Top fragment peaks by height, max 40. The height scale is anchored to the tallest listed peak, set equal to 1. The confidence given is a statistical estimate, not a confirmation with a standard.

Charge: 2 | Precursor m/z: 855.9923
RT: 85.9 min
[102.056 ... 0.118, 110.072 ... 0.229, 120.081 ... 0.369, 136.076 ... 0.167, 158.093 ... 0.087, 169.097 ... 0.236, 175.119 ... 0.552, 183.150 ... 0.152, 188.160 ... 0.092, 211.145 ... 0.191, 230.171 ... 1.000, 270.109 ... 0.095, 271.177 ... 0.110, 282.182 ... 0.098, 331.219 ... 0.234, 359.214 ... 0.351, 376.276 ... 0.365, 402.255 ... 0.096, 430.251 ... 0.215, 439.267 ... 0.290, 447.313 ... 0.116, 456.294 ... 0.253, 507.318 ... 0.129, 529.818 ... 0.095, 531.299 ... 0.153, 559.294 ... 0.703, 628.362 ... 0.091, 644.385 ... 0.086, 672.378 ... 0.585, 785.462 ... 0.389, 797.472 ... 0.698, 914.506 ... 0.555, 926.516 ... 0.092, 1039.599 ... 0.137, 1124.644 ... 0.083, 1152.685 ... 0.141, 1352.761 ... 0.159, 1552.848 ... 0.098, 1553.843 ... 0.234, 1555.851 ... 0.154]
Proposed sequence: (+229.16)-EAELLEPLMPAIR
Conf.: confident
Other possibilities: none
Modified residues: a TMT 6/10/11-plex tag on the N-terminus; Elemental formula: C74[13C]4H132N17[15N]O22S; Monoisotopic mass: 1709.9589 Da; Mass error: +6.5 ppm; Intensity explained: 78%; Cleavages seen: 9 of 12; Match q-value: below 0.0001; From protein: Coatomer subunit beta (Copb1, Q9JIF7); Protein positions: 129-141; Species: Mus musculus
Fragment ions:
102.06 → imm E
158.09 → y1-NH3
169.10 → PA internal
175.12 → y1
183.15 → PL-CO internal
211.15 → PL internal
230.17 → intact tag
271.18 → y2-NH3
282.18 → PAI internal
331.22 → a1
359.21 → b1
402.26 → a2
430.25 → b2
439.27 → y4-NH3
456.29 → y4
531.30 → a3
559.29 → b3
644.39 → a4
672.38 → b4
785.46 → b5
797.47 → y7
914.51 → b6
926.52 → y8
1039.60 → y9
1124.64 → b8
1152.69 → y10
1352.76 → y12

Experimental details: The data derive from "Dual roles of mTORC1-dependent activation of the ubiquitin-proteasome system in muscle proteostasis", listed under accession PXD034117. In terms of species, the sample is from Mus musculus. Sample details: material: skeletal muscle. Protein digestion was performed with trypsin. Instrument of acquisition: Q Exactive HF.